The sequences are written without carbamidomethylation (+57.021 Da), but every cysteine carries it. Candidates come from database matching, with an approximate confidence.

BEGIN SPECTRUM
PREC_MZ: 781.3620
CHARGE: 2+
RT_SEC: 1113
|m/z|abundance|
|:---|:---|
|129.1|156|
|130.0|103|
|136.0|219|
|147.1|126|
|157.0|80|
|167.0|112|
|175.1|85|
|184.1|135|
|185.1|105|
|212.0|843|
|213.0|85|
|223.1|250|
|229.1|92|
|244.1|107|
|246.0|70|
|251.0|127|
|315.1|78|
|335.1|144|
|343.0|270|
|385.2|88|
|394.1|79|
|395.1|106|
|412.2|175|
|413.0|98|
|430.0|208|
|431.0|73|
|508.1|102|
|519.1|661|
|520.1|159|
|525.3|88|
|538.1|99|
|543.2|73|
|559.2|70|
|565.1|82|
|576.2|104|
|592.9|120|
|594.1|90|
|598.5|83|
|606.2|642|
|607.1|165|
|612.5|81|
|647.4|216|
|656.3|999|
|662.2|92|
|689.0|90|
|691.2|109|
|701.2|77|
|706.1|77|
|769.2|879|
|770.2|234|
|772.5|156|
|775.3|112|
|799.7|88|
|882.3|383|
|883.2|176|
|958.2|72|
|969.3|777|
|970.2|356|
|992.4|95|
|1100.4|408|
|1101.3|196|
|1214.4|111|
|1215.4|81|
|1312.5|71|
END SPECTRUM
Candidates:
1) YSPNMSIYSPSSTK (confidence 0.99)
Modified residues: none
Elemental formula: C68H104N16O24S
Calculated mass: 1560.7130 Da
Mass error: -2.3 ppm
Backbone bonds with an ion: 10 of 13
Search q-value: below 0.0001
Precursor neutral mass: 1560.709 Da
Residues the ladder does not order: Y1-S2, P10-S11, S12-T13
Fragment matches: {"147.1": "y1", "223.1": "a2", "251.0": "b2", "335.1": "y3", "385.2": "y7^2+", "519.1": "y5", "520.1": "y5 M+1", "565.1": "a5", "576.2": "b5-NH3", "606.2": "y6", "607.1": "y6 M+1", "647.4": "y12-H2O^2+", "656.3": "y12^2+", "662.2": "b6-H2O", "769.2": "y7", "770.2": "y7 M+1", "772.5": "p-H2O^2+", "775.3": "b7-H2O", "882.3": "y8", "883.2": "y8 M+1", "969.3": "y9", "970.2": "y9 M+1", "1100.4": "y10", "1101.3": "y10 M+1", "1214.4": "y11", "1215.4": "y11 M+1"}

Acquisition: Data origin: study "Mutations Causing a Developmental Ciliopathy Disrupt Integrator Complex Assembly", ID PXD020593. The study's record names Drosophila melanogaster and Homo sapiens. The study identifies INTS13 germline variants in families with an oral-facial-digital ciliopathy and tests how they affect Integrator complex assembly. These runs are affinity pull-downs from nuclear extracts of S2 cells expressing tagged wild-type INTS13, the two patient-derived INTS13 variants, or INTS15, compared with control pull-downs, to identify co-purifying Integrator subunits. Recorded for this sample: strain: S2. The protein sample was treated with trypsin for digestion. Instrument: Orbitrap Fusion. Fragments were measured at unit resolution, so match them within 0.5 m/z.